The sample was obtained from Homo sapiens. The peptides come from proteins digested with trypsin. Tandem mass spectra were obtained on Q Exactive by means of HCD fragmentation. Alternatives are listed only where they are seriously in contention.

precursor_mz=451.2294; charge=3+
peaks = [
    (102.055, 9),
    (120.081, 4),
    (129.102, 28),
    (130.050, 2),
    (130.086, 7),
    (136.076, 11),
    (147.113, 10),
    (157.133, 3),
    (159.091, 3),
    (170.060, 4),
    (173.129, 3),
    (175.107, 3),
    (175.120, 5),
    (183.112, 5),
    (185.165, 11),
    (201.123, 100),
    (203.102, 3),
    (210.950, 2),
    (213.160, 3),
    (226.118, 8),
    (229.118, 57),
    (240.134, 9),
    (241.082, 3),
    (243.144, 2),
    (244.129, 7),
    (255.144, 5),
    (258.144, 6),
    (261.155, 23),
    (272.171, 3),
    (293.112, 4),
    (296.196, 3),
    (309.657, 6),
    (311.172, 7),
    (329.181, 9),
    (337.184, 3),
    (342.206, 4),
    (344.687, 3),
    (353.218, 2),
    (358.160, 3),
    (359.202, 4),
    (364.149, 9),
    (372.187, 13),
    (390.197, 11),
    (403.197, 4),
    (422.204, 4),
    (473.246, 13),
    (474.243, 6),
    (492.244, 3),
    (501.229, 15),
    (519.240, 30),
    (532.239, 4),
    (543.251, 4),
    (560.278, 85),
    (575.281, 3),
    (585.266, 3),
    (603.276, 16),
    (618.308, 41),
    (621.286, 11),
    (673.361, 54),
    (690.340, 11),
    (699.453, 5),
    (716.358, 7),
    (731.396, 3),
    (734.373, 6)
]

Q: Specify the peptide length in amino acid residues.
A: 11 residues long.

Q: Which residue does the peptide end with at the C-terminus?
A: K, that is, lysine.

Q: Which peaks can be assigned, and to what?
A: 147.11 (y(1)), 261.16 (y(2)), 390.20 (y(3)), 519.24 (y(4)), 618.31 (y(5)), 309.66 (y(5) 2+), 731.40 (y(6)), 258.14 (b(2)), 621.29 (b(5)), 734.37 (b(6)), 129.10 (y(1)-H2O), 130.09 (y(1)-NH3), 243.14 (y(2)-H2O), 244.13 (y(2)-NH3), 372.19 (y(3)-H2O), 501.23 (y(4)-H2O), 240.13 (b(2)-H2O), 403.20 (b(3)-H2O), 532.24 (b(4)-H2O), 716.36 (b(6)-H2O), 102.06 (a(1)), 358.16 (VEE internal), 364.15 (YEA internal), 492.24 (KYEA internal), 136.08 (immonium Y)

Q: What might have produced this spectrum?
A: EKYEAIVEENK
Match confidence: high, 99%

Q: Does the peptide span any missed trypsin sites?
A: Missed sites: 1, after K2.

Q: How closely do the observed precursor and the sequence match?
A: The calculated m/z is 451.2295, so the error is -0.3 ppm.